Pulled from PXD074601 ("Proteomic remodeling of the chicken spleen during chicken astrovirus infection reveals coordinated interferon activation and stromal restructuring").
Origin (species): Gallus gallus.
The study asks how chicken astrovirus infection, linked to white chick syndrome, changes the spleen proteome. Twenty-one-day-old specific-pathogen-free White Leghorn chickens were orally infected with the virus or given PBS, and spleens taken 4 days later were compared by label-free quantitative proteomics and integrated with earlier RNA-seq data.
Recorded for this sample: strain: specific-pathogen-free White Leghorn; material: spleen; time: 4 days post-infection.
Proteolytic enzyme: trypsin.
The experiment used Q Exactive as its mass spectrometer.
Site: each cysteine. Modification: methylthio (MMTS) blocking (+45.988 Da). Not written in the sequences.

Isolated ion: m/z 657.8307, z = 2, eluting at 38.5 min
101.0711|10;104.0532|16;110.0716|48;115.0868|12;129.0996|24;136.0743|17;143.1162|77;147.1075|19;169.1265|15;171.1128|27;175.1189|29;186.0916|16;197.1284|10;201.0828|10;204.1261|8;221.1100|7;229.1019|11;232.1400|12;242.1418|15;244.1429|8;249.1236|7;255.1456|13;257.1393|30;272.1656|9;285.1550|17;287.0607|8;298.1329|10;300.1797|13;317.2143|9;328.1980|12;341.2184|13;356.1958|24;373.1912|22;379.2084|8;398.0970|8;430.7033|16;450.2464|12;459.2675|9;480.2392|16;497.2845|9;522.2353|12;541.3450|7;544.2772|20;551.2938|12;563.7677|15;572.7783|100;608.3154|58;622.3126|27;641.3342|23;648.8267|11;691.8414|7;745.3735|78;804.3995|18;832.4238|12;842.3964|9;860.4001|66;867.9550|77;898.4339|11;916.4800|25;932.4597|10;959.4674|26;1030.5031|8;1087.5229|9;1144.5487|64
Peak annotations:
175.1189 y1 +R
232.1400 y2 +G
379.2084 y3 +F
450.2464 y4 +A
551.2938 y5 +T
608.3154 y6 +G
745.3735 y7 +H
373.1912 y7²⁺
860.4001 y8 +D
430.7033 y8²⁺
959.4674 y9 +V
480.2392 y9²⁺
1030.5031 y10 +A
1087.5229 y11 +G
1144.5487 y12 +G
572.7783 y12²⁺
622.3126 y13²⁺ +V
171.1128 b2 +AV
285.1550 b4 +GG
356.1958 b5 +A
842.3964 y8-H2O
563.7677 y12-H2O²⁺
143.1162 a2
328.1980 a5
648.8267 parent-H2O²⁺
110.0716 imm(H)
Possible peptides: {"AVGGAVDHGTAFGR": "99%"}
Mods: none | Mass error: -0.6 ppm | Matched intensity: 59% | From protein: Glyoxalase domain-containing protein 4 (GLOD4, A0A8V1AKQ0) | Residues: 200-213 | Observed mass: 1313.647 Da